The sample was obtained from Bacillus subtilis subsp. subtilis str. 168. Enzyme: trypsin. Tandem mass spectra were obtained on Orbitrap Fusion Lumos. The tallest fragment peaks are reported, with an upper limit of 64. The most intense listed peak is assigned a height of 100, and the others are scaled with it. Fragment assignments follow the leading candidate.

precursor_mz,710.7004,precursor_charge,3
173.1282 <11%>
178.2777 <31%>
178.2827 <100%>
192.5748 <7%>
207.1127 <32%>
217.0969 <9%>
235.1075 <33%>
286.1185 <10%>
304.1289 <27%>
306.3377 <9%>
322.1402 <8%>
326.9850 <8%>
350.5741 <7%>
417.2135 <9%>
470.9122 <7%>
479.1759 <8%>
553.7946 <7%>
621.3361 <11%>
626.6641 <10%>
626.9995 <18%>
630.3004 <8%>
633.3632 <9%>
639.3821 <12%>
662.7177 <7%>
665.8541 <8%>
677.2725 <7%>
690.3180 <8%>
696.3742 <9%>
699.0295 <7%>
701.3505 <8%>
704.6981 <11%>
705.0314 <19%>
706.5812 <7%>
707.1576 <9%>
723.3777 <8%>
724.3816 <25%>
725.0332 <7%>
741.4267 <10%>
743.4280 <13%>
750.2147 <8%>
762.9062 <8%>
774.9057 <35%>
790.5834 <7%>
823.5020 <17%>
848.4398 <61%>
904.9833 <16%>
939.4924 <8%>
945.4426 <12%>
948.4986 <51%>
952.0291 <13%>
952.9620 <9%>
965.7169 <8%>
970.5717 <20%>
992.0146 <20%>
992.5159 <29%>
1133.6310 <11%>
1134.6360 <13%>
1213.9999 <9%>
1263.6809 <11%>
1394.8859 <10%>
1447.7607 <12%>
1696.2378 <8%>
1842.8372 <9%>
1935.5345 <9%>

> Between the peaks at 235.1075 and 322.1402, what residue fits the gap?
Spacing 87.0327 -> serine (S), residue mass 87.0320.

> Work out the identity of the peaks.
848.44 y14++
948.50 y16++
774.91 y13++
235.11 b2
207.11 a2
992.52 y17++ isotope
304.13 b3-H2O
724.38 y12++
992.01 y17++
970.57 y8
705.03 precursor-NH3+++
823.50 y7
904.98 y15++
1134.64 y9 isotope
1447.76 y12
639.38 y5
1133.63 y9
704.70 precursor-H2O+++
417.21 b4-H2O
217.10 b2-H2O
939.49 y16-H2O++
322.14 b3

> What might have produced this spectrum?
FSSIFTGQEYFIAEHIIK (prob. 99%)

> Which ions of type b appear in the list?
b2 and b3.

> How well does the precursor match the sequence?
Error -1.9 ppm vs. calculated m/z 710.7017.

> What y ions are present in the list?
y5, y7, y8, y9, y12, y13, y14, y15, y16 and y17.

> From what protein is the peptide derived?
Polyketide synthase PksN (pksN, O31782), residues 1715 to 1732.